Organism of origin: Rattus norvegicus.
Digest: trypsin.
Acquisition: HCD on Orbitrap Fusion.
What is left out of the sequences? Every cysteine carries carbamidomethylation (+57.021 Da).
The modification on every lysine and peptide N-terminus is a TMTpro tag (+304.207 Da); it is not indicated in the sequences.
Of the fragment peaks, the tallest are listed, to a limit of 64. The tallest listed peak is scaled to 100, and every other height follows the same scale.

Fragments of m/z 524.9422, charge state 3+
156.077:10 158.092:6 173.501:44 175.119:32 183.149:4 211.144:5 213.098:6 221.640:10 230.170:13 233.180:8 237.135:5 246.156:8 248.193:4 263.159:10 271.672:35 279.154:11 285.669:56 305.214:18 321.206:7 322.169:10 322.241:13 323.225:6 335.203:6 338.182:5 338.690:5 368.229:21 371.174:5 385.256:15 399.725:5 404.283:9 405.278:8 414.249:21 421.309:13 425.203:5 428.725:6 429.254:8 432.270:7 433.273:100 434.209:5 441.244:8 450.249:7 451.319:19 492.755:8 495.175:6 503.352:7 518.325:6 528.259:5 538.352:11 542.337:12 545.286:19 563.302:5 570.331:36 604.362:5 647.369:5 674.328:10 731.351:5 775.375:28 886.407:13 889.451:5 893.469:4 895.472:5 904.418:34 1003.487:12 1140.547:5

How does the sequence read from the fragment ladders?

For precursor m/z 524.9422 and charge 3+: neutral mass 1571.805 Da.

y ladder from the C-terminus, baseline water + proton = 19.018:
y1 175.119: +156.101 = R
y3 385.256: +210.137 = a gap that may be L/I + P (this step gives no order)
y4 545.286: +160.030 = C(+57.02)
y5 674.328: +129.042 = E
y6 775.375: +101.047 = T
y7 904.418: +129.043 = E
y8 1003.487: +99.069 = V
y9 1140.547: +137.060 = H
Beyond the last y ion, up to the whole peptide (MH+): 432.27 = Q with the terminal +304.21

Start at 1.007 (a proton) and follow the b series from the N-terminus:
b1 433.273: +432.266 = Q with the terminal +304.21
b2 570.331: +137.058 = H

The steps fix QHVETEC[gap 210.137]R, where a mass stands for residues that they leave open.

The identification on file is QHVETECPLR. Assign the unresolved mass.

210.137 = PL (calculated 210.137)
Its calculated mass is 1571.805 Da, and the precursor gives 1571.805.

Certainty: 0.99
Assignments: 433.273: b1, 285.669: b2 2+, 570.331: b2, 904.418: y7, 175.119: y1, 775.375: y6, 368.229: y3-NH3, 545.286: y4, 305.214: intact tag, 385.256: y3, 886.407: y7-H2O, 1003.487: y8, 542.337: a2, 674.328: y5, 405.278: a1, 441.244: b5-H2O 2+, 450.249: b5 2+, 158.092: y1-NH3, 335.203: b3 2+, 1140.547: y9, 399.725: b4 2+, 211.144: int PL, 528.259: y4-NH3, 237.135: int HV, 371.174: int CPL, 183.149: int PL-CO